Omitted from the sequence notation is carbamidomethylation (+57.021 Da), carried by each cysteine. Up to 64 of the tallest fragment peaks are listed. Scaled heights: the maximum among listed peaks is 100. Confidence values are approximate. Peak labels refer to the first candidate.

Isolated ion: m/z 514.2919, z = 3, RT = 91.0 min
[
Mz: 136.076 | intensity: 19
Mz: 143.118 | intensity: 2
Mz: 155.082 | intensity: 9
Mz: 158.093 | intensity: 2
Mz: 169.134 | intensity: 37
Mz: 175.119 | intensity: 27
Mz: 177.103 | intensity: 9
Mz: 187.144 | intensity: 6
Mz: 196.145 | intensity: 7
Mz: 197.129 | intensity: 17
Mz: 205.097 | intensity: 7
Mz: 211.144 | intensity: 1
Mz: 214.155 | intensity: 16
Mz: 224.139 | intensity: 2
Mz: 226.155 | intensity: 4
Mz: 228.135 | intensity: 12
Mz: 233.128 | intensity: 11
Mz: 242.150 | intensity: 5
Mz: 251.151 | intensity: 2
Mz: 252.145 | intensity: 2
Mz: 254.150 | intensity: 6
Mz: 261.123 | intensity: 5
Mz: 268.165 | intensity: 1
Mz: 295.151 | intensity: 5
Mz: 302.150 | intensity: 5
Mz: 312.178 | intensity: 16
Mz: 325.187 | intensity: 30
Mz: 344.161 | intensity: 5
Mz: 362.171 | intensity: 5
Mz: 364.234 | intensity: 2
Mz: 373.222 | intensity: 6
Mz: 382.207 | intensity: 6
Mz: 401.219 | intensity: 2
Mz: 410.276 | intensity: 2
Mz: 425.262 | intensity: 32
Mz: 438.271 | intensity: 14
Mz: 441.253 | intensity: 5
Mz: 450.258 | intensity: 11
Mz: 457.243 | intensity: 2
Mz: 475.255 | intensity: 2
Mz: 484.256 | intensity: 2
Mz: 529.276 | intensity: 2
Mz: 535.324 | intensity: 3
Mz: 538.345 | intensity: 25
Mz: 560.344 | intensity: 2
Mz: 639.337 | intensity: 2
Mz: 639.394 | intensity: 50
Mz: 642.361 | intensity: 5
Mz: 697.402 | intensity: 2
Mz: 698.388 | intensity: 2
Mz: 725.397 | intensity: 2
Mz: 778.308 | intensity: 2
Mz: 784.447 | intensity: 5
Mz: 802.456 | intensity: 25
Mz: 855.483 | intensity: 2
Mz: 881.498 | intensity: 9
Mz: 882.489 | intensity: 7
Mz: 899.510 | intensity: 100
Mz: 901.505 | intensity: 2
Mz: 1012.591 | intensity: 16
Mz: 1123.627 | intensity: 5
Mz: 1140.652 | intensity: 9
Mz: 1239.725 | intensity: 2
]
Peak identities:
y1 +R	175.12
y2 +H	312.18
y3 +L	425.26
y4 +L	538.35
y5 +T	639.39
y6 +Y	802.46
y7 +P	899.51
y7^2	450.26
y8 +L	1012.59
y9 +Q	1140.65
y10 +V	1239.73
y12^2 +GP	697.40
b2 +FG	205.10
b3 +P	302.15
b4 +V	401.22
b5 +Q	529.28
b6 +L	642.36
y1-17	158.09
y2-17	295.15
y6-18	784.45
y7-18	881.50
y7-17	882.49
y7-18^2	441.25
y9-17	1123.63
a2	177.10
a4	373.22
internal GP	155.08
internal PV-28	169.13
internal PV	197.13
internal LP	211.14
internal QL-28	214.16
internal VQ	228.14
internal PY-28	233.13
internal QL	242.15
internal LH	251.15
internal GPV	254.15
internal PY	261.12
internal PVQ	325.19
internal PYT-18	344.16
internal PYT	362.17
internal LLH	364.23
internal GPVQ	382.21
internal PVQL	438.27
internal LPYT	475.26
internal PVQLP	535.32
internal PVQLPY	698.39
internal PYTLLH	725.40
immonium Y	136.08
Peptide: FGPVQLPYTLLHR
Confidence in the match: 99%
Calculated monoisotopic mass: 1539.8562 Da | Error: -1.5 ppm | Matched intensity: 94% | Bond coverage: 12 of 12 | Source protein: Lipoxygenase (KK1_018219, A0A151T9A0) | Taxon: Cajanus cajan | Order not fixed by the main ion series: none

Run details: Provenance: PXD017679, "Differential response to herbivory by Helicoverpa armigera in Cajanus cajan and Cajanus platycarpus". Biological source: Cajanus cajan. Sample conditions: material: leaf. The proteins were cleaved with trypsin. Tandem mass spectra were obtained on Q Exactive HF.